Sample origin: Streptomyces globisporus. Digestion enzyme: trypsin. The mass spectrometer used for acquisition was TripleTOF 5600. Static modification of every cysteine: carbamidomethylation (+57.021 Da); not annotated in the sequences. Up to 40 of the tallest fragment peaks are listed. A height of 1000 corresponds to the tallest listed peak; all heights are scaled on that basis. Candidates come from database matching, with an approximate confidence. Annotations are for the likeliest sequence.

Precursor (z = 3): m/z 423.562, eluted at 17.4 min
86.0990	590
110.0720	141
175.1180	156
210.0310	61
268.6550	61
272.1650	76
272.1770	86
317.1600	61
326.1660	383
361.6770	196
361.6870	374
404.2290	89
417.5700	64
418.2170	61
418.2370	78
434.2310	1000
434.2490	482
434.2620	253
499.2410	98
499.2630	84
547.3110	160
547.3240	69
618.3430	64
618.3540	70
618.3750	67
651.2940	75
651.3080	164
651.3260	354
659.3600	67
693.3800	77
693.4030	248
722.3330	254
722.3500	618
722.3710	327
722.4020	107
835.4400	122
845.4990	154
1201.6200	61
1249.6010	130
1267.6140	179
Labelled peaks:
m/z 175.1180: y1
m/z 434.2310: y4
m/z 547.3240: y5
m/z 618.3540: y6
m/z 268.6550: b4++
m/z 651.3260: b5
m/z 326.1660: b5++
m/z 722.3500: b6
m/z 361.6870: b6++
m/z 835.4400: b7
m/z 418.2170: b7++
m/z 317.1600: b5-H2O++
m/z 86.0990: L/I immonium
m/z 110.0720: H immonium
Sequences that fit:
1. HRLEDAISATR (firm, 99%)
Formula: C52H89N19O18
Bond coverage: 5 of 10
Precursor neutral mass: 1267.664 Da
Order not fixed by the main ion series: H1-E4, S8-T10